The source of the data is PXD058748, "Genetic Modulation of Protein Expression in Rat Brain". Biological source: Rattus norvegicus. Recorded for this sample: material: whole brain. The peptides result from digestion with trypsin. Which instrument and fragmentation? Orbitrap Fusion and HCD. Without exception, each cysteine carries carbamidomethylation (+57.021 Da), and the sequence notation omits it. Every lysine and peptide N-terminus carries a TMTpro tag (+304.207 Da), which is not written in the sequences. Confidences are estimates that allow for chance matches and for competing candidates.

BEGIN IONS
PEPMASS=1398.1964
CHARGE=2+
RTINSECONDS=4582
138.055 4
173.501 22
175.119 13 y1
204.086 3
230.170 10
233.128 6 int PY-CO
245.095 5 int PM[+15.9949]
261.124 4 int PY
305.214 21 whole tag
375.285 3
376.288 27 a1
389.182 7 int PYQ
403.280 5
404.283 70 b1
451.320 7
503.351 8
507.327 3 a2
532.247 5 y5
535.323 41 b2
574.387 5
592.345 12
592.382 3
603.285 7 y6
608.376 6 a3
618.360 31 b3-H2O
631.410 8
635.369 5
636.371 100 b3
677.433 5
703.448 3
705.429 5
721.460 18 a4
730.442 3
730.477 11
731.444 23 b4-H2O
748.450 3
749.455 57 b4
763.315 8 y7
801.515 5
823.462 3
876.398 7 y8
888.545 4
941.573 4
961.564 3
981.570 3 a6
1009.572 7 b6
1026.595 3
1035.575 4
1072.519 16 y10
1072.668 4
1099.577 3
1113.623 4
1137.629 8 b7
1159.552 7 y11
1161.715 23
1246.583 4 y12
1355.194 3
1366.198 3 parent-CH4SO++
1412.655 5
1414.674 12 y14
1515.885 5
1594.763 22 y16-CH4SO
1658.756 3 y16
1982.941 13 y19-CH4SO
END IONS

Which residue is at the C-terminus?
Arginine (R)

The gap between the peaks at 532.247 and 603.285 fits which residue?
Between the peaks lies a gap of 71.038, matching alanine (A), for which the residue mass is 71.037.

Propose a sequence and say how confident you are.
VMTIPYQPM[+15.9949]PASSPVICAGGQDR, 99%

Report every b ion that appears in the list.
b1, b2, b3, b4, b6 and b7.

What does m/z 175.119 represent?
Ion y1 is the peak at m/z 175.119: the last residue (R), charge 1+.

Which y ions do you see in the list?
y1, y5, y6, y7, y8, y10, y11, y12, y14 and y16.